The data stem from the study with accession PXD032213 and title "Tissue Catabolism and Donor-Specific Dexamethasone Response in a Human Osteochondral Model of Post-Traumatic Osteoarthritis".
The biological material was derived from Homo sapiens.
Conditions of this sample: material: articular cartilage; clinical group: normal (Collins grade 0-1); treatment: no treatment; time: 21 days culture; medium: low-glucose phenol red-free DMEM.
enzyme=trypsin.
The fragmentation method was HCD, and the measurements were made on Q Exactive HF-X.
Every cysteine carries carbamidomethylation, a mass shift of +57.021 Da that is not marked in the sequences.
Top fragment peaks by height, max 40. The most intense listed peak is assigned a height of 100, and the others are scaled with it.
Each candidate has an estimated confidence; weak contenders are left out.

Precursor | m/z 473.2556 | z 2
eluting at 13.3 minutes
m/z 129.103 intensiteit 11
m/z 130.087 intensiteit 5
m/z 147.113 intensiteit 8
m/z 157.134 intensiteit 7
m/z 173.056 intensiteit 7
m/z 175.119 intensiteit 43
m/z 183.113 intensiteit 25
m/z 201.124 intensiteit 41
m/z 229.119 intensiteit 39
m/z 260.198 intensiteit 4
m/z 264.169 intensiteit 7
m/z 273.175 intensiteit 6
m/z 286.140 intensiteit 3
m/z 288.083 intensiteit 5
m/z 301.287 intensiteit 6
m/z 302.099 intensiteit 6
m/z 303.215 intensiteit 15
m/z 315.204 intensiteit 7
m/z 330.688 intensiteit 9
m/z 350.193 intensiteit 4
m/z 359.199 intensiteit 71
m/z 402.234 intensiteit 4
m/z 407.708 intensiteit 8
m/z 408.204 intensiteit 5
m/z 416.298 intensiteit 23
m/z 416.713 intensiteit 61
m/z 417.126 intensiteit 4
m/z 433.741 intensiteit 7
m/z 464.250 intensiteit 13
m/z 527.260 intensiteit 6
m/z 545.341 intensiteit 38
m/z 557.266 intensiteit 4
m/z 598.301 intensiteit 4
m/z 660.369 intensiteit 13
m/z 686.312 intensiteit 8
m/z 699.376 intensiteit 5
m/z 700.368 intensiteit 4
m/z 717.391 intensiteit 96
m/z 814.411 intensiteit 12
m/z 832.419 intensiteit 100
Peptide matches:
1) LDGN(deam)EIKR (99%)
Mods: deamidation on N4
Molecular formula: C39H68N12O15
Monoisotopic mass: 944.4927 Da
Error: +4.2 ppm
Bonds covered: 7 of 7
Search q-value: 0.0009
Protein's organism: Homo sapiens
Observed mass: 944.497 Da
Stretches of unproven order: none
Annotated peaks: 832.419 y(7) | 717.391 y(6) | 359.199 y(6)(2+) | 416.713 y(7)(2+) | 175.119 y(1) | 201.124 a(2) | 229.119 b(2) | 545.341 y(4) | 416.298 y(3) | 303.215 y(2) | 464.250 precursor-18(2+) | 660.369 y(5) | 814.411 y(7)-18 | 330.688 y(5)(2+) | 407.708 y(7)-18(2+) | 173.056 DG internal | 264.169 y(4)-18(2+) | 273.175 y(4)(2+) | 302.099 GN(deam)E internal | 288.083 DGN(deam) internal | 699.376 y(6)-18 | 408.204 y(7)-17(2+) | 417.126 DGN(deam)E internal | 700.368 y(6)-17 | 350.193 y(6)-18(2+) | 286.140 b(3)